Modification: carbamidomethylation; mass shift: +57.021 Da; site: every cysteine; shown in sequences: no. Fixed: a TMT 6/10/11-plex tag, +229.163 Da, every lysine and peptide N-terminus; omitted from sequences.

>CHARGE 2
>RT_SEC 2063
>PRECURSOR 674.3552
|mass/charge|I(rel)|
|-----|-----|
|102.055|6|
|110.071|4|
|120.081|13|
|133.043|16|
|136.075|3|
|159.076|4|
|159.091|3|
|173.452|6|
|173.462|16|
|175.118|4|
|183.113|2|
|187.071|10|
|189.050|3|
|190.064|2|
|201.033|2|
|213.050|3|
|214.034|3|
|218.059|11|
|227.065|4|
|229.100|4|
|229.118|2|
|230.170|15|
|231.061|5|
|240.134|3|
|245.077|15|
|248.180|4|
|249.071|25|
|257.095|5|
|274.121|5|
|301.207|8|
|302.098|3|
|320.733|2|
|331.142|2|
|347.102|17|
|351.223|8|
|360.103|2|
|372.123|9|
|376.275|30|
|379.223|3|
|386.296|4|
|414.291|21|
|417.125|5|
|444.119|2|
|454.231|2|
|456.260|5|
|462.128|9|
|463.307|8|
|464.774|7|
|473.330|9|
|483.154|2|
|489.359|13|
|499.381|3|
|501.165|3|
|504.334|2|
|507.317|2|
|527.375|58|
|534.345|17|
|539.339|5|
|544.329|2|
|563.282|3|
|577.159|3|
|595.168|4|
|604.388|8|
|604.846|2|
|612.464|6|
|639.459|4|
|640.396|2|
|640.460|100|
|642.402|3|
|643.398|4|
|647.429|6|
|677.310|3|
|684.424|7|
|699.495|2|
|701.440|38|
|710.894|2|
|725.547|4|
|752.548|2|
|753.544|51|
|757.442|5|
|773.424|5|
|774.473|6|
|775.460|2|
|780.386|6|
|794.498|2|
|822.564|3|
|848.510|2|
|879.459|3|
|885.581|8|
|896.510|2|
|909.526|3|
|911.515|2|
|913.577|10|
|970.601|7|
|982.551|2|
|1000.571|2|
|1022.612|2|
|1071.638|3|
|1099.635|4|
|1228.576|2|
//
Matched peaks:
249.07 → y(2)+
595.17 → y(5)+
301.21 → b(1)+
414.29 → b(2)+
527.38 → b(3)+
640.46 → b(4)+
753.54 → b(5)+
913.58 → b(6)+
970.60 → b(7)+
1099.64 → b(8)+
231.06 → y(2)-H2O+
360.10 → y(3)-H2O+
417.13 → y(4)-H2O+
577.16 → y(5)-H2O+
386.30 → a(2)+
499.38 → a(3)+
612.46 → a(4)+
725.55 → a(5)+
885.58 → a(6)+
1071.64 → a(8)+
302.10 → int. GED
331.14 → int. LCG
347.10 → int. CGE
462.13 → int. CGED
102.06 → Imm-E
133.04 → Imm-C(cam)
230.17 → intact tag
Top hit: ALLLLCGEDD (confidence 0.99)
Elemental formula: C55[13C]4H99N12[15N]O20S; Calculated mass: 1346.6955 Da; Share of listed intensity explained: 50%; Bonds covered: 8 of 9; Protein match: Annexin A5 (ANXA5, P08758); Position in protein: 311-320; Taxon: Homo sapiens; Order not fixed by the main ion series: none

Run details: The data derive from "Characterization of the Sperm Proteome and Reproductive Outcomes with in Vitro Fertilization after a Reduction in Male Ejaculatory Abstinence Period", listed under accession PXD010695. The sample was prepared from Homo sapiens. Sample conditions: material: sperm from semen; clinical group: normal. Protease used: trypsin. Setup: Orbitrap Fusion, HCD.